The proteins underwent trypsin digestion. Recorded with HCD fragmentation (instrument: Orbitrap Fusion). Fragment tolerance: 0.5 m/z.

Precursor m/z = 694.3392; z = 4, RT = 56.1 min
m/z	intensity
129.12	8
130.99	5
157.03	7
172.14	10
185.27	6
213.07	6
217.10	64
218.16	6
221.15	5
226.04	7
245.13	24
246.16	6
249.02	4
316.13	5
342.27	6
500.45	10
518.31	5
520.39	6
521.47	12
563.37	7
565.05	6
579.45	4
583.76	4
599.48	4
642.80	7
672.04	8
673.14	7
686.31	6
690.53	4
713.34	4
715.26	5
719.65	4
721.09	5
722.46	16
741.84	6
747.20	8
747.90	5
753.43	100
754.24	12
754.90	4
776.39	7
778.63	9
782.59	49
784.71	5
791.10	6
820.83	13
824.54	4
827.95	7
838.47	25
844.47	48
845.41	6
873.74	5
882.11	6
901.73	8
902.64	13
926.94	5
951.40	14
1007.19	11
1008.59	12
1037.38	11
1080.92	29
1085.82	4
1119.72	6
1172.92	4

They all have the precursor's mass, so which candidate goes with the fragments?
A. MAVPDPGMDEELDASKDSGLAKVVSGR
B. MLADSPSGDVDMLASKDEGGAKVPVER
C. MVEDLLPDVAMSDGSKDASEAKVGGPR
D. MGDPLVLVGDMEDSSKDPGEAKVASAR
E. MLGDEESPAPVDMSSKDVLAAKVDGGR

Candidate B.

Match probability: 99%
Peak annotations:
  500.45 y4
  599.48 y5
  521.47 y10^2
  642.80 y12^2
  778.63 y15^2
  901.73 y17^2
  1008.59 y19^2
  1037.38 y20^2
  1080.92 y21^2
  753.43 y22^3
  820.83 y24^3
  245.13 b2
  316.13 b3
  518.31 b5
  747.20 y22-H2O^3
  217.10 a2
  951.40 y18^2 or b19-H2O^2